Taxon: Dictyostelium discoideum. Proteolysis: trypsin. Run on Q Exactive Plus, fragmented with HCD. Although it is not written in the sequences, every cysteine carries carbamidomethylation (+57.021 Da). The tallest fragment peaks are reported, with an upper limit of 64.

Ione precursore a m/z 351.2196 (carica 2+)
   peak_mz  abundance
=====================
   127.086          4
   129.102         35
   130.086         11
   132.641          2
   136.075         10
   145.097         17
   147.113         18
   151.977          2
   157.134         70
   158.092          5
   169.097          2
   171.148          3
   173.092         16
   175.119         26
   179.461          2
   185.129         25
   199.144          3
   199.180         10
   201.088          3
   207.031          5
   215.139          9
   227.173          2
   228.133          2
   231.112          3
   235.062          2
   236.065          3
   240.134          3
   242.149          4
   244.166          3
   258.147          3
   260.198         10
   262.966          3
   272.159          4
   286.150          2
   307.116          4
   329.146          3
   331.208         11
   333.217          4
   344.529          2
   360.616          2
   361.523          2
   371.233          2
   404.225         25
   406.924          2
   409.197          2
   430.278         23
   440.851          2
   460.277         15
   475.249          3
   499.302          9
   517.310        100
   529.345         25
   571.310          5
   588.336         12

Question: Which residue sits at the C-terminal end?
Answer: Arginine (R)

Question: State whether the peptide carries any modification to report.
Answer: No reportable modification.

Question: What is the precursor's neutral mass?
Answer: Computed: 700.425 Da. Method: (m/z − 1.00728) × 2.

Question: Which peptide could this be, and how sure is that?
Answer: TAVVGVR
Probability correct: 0.85
Next best: anything else, probability 0.15

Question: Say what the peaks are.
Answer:
- 175.119: y1
- 331.208: y3
- 430.278: y4
- 529.345: y5
- 173.092: b2
- 272.159: b3
- 371.233: b4
- 158.092: y1-17
- 145.097: a2
- 244.166: a3

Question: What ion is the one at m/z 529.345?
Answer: m/z 529.345 corresponds to y5, i.e. the last 5 residues (VVGVR), charge 1+.

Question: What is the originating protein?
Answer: NADH:ubiquinone reductase (non-electrogenic) (DDB_G0271532, Q86AE2), residues 353 to 359.